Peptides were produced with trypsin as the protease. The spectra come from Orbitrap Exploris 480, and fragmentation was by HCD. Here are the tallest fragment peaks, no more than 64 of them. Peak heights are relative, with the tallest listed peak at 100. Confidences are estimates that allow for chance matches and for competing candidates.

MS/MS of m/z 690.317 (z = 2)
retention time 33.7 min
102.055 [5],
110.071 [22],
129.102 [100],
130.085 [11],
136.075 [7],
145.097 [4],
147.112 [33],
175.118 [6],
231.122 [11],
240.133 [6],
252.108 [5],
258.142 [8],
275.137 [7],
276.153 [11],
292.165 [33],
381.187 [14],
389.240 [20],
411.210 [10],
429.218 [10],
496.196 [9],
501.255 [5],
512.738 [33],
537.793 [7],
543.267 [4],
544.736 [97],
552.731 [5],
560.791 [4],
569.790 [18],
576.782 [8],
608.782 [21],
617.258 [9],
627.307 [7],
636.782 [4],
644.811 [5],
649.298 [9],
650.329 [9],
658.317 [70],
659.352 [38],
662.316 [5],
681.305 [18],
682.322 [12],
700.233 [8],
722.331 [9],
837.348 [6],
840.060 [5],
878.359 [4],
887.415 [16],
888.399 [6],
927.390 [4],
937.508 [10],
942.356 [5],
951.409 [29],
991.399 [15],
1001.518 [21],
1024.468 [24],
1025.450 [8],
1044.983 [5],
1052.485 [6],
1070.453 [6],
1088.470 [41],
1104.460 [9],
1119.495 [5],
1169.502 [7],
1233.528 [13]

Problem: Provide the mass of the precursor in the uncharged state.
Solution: (m/z − 1.00728) × 2 = 1378.619 Da.

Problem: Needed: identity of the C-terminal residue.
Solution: Lysine [K].

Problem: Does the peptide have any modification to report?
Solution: Yes, namely oxidation on M6.

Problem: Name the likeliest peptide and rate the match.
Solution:
* YKHNDM(ox)ADLEK [very high, 99%]

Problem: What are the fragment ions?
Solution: 147.112 [y1 +K]; 276.153 [y2 +E]; 389.240 [y3 +L]; 722.331 [y6 +M(ox)AD]; 951.409 [y8 +ND]; 1088.470 [y9 +H]; 544.736 [y9++]; 608.782 [y10++ +K]; 292.165 [b2 +YK]; 429.218 [b3 +H]; 543.267 [b4 +N]; 991.399 [b8]; 496.196 [b8++]; 1104.460 [b9 +L]; 1233.528 [b10 +E]; 617.258 [b10++]; 129.102 [y1-H2O]; 130.085 [y1-NH3]; 258.142 [y2-H2O]; 1024.468 [y9-CH4SO]; 1070.453 [y9-H2O]; 512.738 [y9-CH4SO++]; 576.782 [y10-CH4SO++]; 275.137 [b2-NH3]; 411.210 [b3-H2O]; 927.390 [b8-CH4SO]; 658.317 [prec-CH4SO++]; 681.305 [prec-H2O++]; 252.108 [int(HN)]; 102.055 [imm E]; 110.071 [imm H]; 136.075 [imm Y]

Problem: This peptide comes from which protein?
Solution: Serine palmitoyltransferase (spt, Q8A9E5, Bacteroides thetaiotaomicron), residues 153 to 163; the same sequence is also encoded elsewhere (other genes: 3).